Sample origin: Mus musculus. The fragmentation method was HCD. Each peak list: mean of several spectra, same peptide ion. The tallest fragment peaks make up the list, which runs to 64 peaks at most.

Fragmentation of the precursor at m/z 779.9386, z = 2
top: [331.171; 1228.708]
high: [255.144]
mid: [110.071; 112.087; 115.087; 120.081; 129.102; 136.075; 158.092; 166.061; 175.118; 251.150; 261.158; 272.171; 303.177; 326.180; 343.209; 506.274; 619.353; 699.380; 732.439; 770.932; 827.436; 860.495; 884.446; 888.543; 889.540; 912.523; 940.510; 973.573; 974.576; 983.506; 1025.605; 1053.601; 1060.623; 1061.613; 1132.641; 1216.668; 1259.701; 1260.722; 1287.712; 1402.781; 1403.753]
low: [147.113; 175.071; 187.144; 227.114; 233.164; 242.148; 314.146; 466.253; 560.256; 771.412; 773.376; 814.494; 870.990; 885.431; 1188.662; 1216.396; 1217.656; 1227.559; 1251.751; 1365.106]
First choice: SSRPASLQILYAPR
How sure: 99%
PTMs: none
Theoretical neutral mass: 1557.8627 Da
Backbone bonds with an ion: 11 of 13
Taxon: Mus musculus
Order not fixed by the main ion series: P4-A5
Ion assignments: Imm-R-NH3 = 112.09 | Imm-Y = 136.08 | y1-NH3 = 158.09 | b2 = 175.07 | y1 = 175.12 | internal LQ = 242.15 | y2-NH3 = 255.14 | y2 = 272.17 | a3 = 303.18 | b3-NH3 = 314.15 | y3-NH3 = 326.18 | b3 = 331.17 | y3 = 343.21 | y4 = 506.27 | y5 = 619.35 | b7 = 699.38 | y6 = 732.44 | precursor-H2O²⁺ = 770.93 | precursor-NH3²⁺ = 771.41 | b8 = 827.44 | y7 = 860.50 | a9 = 912.52 | b9 = 940.51 | y8 = 973.57 | y8 isotope = 974.58 | a10 = 1025.61 | b10 = 1053.60 | y9 = 1060.62 | y9 isotope = 1061.61 | a11 = 1188.66 | b11 = 1216.67 | b11 isotope = 1217.66 | y11 = 1228.71 | a12 = 1259.70 | a12 isotope = 1260.72 | b12 = 1287.71